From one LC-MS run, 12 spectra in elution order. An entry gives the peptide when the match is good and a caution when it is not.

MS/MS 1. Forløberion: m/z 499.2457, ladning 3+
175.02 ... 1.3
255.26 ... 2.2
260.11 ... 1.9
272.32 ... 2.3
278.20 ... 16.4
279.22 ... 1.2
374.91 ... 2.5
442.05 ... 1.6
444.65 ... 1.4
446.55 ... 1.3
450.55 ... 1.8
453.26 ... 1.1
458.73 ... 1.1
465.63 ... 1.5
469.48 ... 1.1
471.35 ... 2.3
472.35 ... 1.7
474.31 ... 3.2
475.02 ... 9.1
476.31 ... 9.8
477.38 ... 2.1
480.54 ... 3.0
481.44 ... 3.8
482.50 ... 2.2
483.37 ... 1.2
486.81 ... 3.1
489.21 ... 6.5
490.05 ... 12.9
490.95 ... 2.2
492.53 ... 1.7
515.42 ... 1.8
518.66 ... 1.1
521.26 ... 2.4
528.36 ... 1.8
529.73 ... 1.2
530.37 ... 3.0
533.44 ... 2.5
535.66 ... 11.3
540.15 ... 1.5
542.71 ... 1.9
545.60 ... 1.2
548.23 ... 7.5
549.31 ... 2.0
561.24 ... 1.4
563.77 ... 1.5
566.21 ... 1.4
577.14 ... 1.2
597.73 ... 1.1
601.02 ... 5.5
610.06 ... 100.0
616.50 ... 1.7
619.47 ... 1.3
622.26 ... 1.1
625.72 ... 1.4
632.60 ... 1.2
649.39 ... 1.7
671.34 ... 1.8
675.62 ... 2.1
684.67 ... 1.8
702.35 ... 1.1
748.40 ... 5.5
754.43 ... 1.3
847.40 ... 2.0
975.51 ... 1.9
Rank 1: RFEDAEVQKDMK (99%)
Matched intensity: 50%
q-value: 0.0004
What each peak is: 278.20 y2, 475.02 y8^2+, 521.26 y4, 548.23 b4, 549.31 b4 isotope, 610.06 b10^2+, 847.40 b7

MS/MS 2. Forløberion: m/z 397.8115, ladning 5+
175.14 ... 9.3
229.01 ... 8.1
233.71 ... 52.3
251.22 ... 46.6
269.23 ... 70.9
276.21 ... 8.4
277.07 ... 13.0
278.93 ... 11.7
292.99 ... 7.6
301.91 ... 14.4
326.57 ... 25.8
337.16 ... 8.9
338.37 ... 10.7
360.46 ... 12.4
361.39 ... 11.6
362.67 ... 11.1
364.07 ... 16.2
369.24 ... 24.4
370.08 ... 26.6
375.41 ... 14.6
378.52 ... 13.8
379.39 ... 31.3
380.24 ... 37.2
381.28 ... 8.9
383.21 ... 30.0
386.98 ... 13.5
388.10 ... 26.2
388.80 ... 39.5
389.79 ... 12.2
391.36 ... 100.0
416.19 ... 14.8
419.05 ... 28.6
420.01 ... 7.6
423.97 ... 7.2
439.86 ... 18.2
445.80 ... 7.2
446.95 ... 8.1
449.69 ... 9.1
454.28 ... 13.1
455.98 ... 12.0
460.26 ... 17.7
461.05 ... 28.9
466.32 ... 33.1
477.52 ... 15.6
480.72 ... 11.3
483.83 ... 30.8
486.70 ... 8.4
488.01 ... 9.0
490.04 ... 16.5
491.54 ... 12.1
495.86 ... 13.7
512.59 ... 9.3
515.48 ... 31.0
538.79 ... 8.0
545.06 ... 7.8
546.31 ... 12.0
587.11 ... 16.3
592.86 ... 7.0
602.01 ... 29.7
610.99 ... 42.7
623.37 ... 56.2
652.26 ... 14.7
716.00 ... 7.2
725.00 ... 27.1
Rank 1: FETTKYHVTIIDAPGHR (99%)
Matched intensity: 26%
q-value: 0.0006
What each peak is: 175.14 y1, 233.71 y4^2+, 269.23 y5^2+, 277.07 b2, 369.24 y3, 439.86 y8^2+, 466.32 y4, 483.83 b12^3+, 610.99 b10^2+, 652.26 y6, 716.00 b12-H2O^2+, 725.00 b12^2+

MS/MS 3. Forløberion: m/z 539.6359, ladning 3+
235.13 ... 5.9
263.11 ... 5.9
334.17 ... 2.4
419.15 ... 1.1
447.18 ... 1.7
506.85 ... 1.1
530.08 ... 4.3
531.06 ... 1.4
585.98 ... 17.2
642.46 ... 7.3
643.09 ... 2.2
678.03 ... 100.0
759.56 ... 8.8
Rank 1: VYALPEDIVDVKQK (90%)
Matched intensity: 94%
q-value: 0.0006
What each peak is: 235.13 a2, 263.11 b2, 334.17 b3, 447.18 b4, 585.98 y10^2+, 642.46 y11^2+, 678.03 y12^2+, 759.56 y13^2+

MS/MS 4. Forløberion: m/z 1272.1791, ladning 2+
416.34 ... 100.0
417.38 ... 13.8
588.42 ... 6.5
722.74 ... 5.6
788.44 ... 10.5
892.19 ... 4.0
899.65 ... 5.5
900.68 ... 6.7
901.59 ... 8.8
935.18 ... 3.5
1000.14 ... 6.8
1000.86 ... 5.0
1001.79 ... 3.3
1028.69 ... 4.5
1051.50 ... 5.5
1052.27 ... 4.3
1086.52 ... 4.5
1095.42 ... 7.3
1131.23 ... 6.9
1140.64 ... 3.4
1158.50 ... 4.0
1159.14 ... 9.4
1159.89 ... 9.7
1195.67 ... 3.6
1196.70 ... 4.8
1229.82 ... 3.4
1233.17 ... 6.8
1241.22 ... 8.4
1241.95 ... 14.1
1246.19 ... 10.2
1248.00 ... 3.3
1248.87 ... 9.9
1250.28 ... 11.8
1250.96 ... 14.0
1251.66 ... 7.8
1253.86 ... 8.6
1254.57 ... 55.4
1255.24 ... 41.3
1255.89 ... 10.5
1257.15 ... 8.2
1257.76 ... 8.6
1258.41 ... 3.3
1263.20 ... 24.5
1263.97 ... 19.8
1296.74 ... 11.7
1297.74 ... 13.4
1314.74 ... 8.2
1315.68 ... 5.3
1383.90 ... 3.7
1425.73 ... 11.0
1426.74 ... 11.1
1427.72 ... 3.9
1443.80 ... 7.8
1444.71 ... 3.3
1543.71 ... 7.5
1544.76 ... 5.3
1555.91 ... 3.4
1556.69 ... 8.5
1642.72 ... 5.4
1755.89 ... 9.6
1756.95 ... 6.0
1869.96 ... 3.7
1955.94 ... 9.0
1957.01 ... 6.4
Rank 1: ILGASSQSNLEETGRVLSIGDGIAR (90%)
Matched intensity: 52%
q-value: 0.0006
What each peak is: 416.34 y4, 417.38 y4 isotope, 588.42 y6, 722.74 y14^2+, 788.44 y8, 900.68 y17^2+, 901.59 y9, 935.18 y18-H2O^2+, 1051.50 y20^2+, 1095.42 y21^2+, 1159.14 y23^2+, 1195.67 y12-H2O, 1196.70 y12-NH3, 1229.82 b12, 1263.20 precursor-H2O^2+, 1296.74 y13-H2O, 1297.74 y13-NH3, 1314.74 y13, 1315.68 y13 isotope, 1425.73 y14-H2O, 1426.74 y14-NH3, 1427.72 y14-NH3 isotope, 1443.80 y14, 1444.71 y14 isotope, 1543.71 b15, 1544.76 b15 isotope, 1555.91 y15-NH3, 1642.72 b16, 1755.89 b17, 1756.95 b17 isotope, 1869.96 y18-NH3, 1955.94 b19, 1957.01 b19 isotope

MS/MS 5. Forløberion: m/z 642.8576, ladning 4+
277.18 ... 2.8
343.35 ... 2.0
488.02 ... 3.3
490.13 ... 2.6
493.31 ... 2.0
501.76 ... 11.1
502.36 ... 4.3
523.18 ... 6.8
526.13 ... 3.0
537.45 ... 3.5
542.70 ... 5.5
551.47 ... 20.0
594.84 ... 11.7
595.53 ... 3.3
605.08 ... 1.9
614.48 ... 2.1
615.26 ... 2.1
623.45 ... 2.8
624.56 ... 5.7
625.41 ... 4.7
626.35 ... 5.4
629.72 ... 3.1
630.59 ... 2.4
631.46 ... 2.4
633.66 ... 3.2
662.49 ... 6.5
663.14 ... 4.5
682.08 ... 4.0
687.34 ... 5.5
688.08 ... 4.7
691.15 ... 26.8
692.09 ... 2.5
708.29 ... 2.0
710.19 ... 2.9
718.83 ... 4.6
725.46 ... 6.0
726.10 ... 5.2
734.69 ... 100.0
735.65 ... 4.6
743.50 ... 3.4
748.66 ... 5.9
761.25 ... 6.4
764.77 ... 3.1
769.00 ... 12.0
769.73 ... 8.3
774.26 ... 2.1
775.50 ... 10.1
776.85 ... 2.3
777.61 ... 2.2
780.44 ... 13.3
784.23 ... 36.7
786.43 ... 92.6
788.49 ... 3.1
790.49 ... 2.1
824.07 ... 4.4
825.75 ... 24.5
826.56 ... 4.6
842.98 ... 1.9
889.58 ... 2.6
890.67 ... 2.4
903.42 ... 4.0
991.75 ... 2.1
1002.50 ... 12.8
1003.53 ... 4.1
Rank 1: VLLDKGYNVVSGGTDNHLVLVDLK (99%)
Matched intensity: 61%
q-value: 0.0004
Protein's organism: Magallana gigas
What each peak is: 501.76 b9^2+, 551.47 b10^2+ or b5-H2O, 594.84 b11^2+, 626.35 b6, 662.49 y12^2+, 691.15 y13^2+, 734.69 y14^2+, 780.44 y22-H2O^3+ or y22-NH3^3+, 784.23 y15^2+, 786.43 y22^3+, 903.42 b8, 1002.50 b9, 1003.53 b9 isotope

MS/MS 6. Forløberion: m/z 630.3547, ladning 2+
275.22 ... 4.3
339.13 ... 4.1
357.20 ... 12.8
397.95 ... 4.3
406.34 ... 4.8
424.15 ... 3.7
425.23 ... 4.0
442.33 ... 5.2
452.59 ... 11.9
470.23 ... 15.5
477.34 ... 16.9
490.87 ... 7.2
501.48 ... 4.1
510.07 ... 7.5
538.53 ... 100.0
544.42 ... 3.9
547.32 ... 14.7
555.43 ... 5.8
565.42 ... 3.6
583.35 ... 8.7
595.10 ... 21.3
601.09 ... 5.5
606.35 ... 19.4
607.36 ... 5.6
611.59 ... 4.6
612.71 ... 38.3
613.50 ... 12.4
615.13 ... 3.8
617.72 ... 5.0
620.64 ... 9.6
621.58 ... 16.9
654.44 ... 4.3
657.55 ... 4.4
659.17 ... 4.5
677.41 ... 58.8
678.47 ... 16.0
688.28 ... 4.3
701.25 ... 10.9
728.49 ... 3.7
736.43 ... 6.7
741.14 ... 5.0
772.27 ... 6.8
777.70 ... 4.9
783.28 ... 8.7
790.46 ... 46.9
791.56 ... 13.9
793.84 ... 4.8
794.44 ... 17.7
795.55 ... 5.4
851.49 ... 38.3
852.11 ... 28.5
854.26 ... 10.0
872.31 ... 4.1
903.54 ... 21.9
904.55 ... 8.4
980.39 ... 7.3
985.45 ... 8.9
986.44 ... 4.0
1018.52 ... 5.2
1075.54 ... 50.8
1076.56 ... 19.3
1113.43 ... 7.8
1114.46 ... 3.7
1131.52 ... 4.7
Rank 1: AIGDLIAEAMKK (99%)
Matched intensity: 62%
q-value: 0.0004
What each peak is: 275.22 y2, 339.13 b4-H2O, 357.20 b4, 406.34 y3, 442.33 a5, 452.59 y8^2+, 470.23 b5, 477.34 y4, 538.53 y10^2+, 565.42 b6-H2O, 583.35 b6, 595.10 y11^2+, 606.35 y5, 607.36 y5 isotope, 621.58 precursor-H2O^2+, 654.44 b7, 677.41 y6, 678.47 y6 isotope, 783.28 b8, 790.46 y7, 791.56 y7 isotope, 903.54 y8, 904.55 y8 isotope, 985.45 b10, 986.44 b10 isotope, 1018.52 y9, 1075.54 y10, 1076.56 y10 isotope

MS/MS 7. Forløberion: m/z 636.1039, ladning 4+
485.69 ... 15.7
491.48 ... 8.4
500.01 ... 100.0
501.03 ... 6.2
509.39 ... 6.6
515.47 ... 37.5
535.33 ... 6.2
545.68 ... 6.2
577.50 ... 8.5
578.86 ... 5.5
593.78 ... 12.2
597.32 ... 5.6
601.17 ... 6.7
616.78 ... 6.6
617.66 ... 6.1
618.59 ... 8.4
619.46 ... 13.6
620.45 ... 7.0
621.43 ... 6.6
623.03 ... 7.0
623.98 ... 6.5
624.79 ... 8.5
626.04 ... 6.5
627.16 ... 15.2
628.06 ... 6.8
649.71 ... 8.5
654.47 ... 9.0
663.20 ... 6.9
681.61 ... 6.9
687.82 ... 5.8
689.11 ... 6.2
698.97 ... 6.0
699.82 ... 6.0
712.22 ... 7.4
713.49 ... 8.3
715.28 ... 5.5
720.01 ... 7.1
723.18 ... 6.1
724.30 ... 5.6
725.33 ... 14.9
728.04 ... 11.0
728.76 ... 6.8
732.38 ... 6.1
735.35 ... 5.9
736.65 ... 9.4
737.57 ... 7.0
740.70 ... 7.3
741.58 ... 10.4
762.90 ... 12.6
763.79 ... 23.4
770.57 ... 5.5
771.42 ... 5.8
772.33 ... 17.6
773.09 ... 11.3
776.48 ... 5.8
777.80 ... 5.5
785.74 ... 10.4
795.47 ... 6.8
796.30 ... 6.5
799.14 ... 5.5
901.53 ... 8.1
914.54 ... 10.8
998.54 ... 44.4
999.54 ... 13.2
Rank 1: VETGIIKPGMVVTFAPPNITTEVK (90%)
Matched intensity: 30%
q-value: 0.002
What each peak is: 500.01 y9^2+, 577.50 y5, 654.47 b13-H2O^2+, 728.04 b14-H2O^2+, 741.58 b7, 901.53 y8, 998.54 y9, 999.54 y9 isotope

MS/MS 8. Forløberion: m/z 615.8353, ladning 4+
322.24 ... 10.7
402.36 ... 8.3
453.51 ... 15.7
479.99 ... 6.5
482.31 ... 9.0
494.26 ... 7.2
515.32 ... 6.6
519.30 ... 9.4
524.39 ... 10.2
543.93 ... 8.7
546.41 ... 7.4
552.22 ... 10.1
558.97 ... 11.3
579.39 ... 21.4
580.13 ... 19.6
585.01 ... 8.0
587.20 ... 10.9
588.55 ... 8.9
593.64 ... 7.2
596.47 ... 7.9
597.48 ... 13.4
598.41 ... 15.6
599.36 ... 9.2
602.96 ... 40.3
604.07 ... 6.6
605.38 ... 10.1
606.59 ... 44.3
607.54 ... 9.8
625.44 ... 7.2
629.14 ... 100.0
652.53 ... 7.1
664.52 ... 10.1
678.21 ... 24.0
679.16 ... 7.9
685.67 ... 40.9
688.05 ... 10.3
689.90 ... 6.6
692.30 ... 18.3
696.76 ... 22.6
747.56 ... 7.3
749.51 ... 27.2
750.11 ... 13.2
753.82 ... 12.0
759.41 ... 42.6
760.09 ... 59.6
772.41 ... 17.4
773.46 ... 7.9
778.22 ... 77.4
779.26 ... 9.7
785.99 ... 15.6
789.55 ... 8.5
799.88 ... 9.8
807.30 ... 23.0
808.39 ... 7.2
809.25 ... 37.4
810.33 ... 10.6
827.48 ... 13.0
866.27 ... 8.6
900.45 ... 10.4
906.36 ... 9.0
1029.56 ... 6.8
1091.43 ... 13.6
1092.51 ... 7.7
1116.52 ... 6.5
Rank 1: LAFTGSTEVGQIVAQAAAQSNLKR (90%)
Matched intensity: 47%
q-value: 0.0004
What each peak is: 479.99 y9^2+, 543.93 y10^2+, 552.22 y16^3+, 579.39 y11^2+, 593.64 b12-H2O^2+, 602.96 b12^2+, 629.14 y12^2+, 652.53 b13^2+, 678.21 b7, 679.16 b7 isotope, 685.67 y13^2+, 688.05 b14^2+, 749.51 y14^2+, 759.41 y22^3+, 778.22 y15^2+, 807.30 b8, 808.39 b8 isotope, 827.48 y16^2+, 906.36 b9, 1091.43 b11, 1092.51 b11 isotope

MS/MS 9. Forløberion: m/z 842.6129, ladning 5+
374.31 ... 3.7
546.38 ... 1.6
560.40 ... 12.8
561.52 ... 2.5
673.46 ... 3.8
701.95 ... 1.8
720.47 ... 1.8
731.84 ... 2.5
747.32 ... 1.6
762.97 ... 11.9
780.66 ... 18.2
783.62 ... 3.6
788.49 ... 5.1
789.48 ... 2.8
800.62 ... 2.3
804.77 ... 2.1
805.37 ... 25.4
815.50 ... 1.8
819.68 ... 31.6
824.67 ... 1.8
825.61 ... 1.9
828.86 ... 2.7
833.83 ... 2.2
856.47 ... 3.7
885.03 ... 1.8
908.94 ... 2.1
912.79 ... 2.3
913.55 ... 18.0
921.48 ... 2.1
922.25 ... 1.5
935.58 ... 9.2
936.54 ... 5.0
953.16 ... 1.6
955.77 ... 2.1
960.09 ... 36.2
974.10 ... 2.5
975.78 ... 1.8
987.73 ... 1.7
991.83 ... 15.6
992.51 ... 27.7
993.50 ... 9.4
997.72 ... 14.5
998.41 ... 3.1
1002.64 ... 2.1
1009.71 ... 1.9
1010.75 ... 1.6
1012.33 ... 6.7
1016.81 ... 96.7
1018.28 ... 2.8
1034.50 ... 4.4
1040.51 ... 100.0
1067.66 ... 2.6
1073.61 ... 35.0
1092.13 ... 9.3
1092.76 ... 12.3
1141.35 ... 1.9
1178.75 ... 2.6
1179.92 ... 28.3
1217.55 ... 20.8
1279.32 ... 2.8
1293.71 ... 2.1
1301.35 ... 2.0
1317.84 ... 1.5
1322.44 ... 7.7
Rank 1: GKWVHPEIDNPEYTPDSNLYKYDDIGAVGFDLWQVK (99%)
Matched intensity: 67%
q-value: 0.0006
What each peak is: 374.31 y3, 560.40 y4, 561.52 y4 isotope, 673.46 y5, 783.62 b13^2+, 788.49 y6, 789.48 y6 isotope, 935.58 y7, 936.54 y7 isotope, 960.09 b24^3+, 991.83 b25-H2O^3+ or b25-NH3^3+, 992.51 y8, 993.50 y8 isotope, 997.72 b25^3+, 1016.81 b26^3+, 1040.51 b18^2+, 1073.61 b28^3+ or y9-H2O, 1178.75 b20^2+, 1179.92 b31^3+, 1217.55 b32^3+

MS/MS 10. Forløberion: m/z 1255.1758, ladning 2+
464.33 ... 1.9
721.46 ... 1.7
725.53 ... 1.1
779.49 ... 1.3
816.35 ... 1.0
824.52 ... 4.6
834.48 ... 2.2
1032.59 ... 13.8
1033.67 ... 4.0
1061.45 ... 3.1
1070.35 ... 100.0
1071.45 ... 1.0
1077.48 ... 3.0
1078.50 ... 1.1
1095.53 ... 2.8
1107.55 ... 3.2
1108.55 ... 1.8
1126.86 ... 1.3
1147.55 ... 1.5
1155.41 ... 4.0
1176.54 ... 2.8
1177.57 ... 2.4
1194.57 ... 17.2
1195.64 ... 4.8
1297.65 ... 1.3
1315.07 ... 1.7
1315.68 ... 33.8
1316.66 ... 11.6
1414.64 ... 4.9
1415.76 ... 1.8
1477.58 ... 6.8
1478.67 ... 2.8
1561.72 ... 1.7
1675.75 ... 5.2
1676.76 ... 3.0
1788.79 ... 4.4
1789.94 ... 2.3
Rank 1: EAGLPPGVINFVPADGPVFGDVITK (90%)
Matched intensity: 89%
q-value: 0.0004
What each peak is: 816.35 b9-H2O, 834.48 b9, 1032.59 y10, 1033.67 y10 isotope, 1070.35 y21^2+, 1077.48 b11-H2O, 1095.53 b11, 1147.55 y11, 1155.41 y23^2+, 1176.54 b12-H2O, 1194.57 b12, 1195.64 b12 isotope, 1297.65 y13-H2O, 1315.68 y13, 1316.66 y13 isotope, 1414.64 y14, 1415.76 y14 isotope, 1477.58 b15, 1478.67 b15 isotope, 1675.75 y16, 1676.76 y16 isotope, 1788.79 y17, 1789.94 y17 isotope

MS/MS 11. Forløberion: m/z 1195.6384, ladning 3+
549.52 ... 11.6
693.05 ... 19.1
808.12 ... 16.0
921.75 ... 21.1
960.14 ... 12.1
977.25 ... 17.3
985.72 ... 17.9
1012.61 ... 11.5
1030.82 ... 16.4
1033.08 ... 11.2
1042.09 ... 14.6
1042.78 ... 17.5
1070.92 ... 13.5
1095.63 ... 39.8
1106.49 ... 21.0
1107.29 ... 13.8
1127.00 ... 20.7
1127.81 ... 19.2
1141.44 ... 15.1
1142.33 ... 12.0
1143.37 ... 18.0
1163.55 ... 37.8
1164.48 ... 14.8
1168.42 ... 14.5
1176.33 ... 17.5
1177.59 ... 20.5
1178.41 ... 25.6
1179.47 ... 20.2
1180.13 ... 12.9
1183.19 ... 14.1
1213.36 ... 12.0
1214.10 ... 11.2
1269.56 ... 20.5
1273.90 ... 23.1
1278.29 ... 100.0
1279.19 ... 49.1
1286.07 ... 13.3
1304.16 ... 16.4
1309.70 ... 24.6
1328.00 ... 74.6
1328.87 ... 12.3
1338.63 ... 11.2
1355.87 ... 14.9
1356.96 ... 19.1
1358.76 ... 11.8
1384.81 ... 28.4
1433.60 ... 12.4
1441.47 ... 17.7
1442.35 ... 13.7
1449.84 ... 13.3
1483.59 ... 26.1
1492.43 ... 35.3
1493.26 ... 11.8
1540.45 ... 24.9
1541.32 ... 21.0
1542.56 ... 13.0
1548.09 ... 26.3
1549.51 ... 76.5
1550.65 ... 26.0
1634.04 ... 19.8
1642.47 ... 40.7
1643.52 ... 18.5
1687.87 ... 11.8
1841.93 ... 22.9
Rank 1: GMIWNTDLVETLELQNLMVNALQTIVAAEARK (90%)
Matched intensity: 43%
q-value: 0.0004
Protein's organism: Magallana gigas
What each peak is: 693.05 y13^2+, 808.12 y15^2+, 921.75 y17^2+, 985.72 y18^2+, 1042.09 y19^2+, 1095.63 y29^3+, 1106.49 y20^2+, 1141.44 b10-H2O, 1142.33 b10-H2O isotope, 1163.55 y21^2+, 1214.10 y22^2+, 1278.29 y23^2+, 1328.00 y24^2+, 1384.81 y13, 1492.43 y27^2+, 1549.51 y28^2+, 1642.47 y29^2+, 1841.93 y17

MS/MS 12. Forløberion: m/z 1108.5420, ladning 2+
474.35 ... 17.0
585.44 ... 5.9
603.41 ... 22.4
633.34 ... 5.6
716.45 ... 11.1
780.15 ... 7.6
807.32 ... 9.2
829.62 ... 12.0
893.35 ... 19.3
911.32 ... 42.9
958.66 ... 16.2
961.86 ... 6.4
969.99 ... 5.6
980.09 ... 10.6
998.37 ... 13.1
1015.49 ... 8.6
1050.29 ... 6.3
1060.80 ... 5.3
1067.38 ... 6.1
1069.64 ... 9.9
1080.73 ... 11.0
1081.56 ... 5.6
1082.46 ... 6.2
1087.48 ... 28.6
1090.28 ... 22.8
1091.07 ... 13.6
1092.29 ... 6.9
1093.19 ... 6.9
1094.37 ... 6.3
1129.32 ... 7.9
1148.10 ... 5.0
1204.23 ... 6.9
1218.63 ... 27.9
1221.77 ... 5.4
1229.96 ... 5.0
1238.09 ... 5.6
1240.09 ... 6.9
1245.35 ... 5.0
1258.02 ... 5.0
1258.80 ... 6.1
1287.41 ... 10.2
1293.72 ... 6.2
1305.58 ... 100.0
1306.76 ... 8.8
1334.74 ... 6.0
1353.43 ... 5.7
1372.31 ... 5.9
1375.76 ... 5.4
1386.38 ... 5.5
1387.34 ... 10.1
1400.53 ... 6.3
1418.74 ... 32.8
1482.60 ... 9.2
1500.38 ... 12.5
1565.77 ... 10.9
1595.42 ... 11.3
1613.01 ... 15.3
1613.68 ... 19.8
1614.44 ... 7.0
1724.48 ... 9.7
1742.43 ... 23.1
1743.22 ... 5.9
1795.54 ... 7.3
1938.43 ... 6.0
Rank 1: DASFDDFLSMEELLETLLK (70%); or DASFDDFLSMEELIETLLK (25%)
The sequence fits with Ile and with Leu.
What each peak is (top candidate): 474.35 y4, 585.44 y5-H2O, 603.41 y5, 633.34 b6-H2O, 716.45 y6, 780.15 b7-H2O, 829.62 y7, 893.35 b8-H2O, 911.32 b8, 958.66 y8, 998.37 b9, 1015.49 y17^2+, 1069.64 y9-H2O, 1087.48 y9, 1129.32 b10, 1218.63 y10, 1305.58 y11, 1306.76 y11 isotope, 1387.34 b12, 1418.74 y12, 1482.60 b13-H2O, 1500.38 b13, 1565.77 y13, 1613.68 b14

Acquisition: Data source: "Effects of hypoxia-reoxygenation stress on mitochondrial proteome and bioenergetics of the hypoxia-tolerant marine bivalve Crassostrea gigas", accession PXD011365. Sampled organism(s): Magallana gigas. Sample conditions: material: gill mitochondria. Digestion protease: trypsin. Fragmentation type: CID. The fragment scans are low resolution (about ±0.5 m/z).